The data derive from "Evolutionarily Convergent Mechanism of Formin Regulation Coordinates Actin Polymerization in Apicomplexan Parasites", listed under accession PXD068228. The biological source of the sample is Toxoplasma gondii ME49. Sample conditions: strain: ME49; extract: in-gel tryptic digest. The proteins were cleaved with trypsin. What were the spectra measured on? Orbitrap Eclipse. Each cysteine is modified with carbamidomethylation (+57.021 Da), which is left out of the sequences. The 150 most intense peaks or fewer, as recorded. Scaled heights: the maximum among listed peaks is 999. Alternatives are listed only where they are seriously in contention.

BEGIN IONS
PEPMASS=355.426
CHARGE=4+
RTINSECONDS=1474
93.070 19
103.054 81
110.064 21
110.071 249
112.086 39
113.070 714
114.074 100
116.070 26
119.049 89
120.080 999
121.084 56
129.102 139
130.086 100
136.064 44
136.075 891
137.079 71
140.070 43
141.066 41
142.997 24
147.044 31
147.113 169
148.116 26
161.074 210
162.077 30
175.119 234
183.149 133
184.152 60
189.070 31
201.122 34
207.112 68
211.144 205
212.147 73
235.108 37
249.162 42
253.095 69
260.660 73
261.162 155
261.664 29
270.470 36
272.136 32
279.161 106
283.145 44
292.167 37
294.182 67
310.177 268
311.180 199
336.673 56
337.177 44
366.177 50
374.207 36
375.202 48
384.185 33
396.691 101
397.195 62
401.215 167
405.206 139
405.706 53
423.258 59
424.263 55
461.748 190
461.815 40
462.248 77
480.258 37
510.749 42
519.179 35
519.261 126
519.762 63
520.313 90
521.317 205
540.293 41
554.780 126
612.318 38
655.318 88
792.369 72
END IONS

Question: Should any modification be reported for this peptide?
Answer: Modifications to report: none.

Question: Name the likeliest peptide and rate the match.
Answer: FYADLHDRPER - confident, 99%

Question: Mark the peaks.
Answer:
110.071  imm. H
112.086  imm. R-NH3
120.080  imm. F
121.084  imm. F isotope
136.075  imm. Y
137.079  imm. Y isotope
175.119  y(1)
207.112  YA-CO internal
235.108  YA internal
253.095  HD internal
270.470  y(6)³⁺
272.136  DR internal
279.161  y(4)²⁺
283.145  a(2)
336.673  y(5)²⁺
337.177  y(5)²⁺ isotope
366.177  DLH internal
384.185  y(3)-NH3
396.691  y(6)-NH3²⁺
397.195  y(6)-NH3²⁺ isotope
401.215  y(3)
405.206  y(6)²⁺
405.706  y(6)²⁺ isotope
461.748  y(7)²⁺
462.248  y(7)²⁺ isotope
510.749  y(8)-NH3²⁺
519.261  y(8)²⁺
519.762  y(8)²⁺ isotope
540.293  y(4)-NH3
554.780  y(9)²⁺
655.318  y(5)-NH3
792.369  y(6)-NH3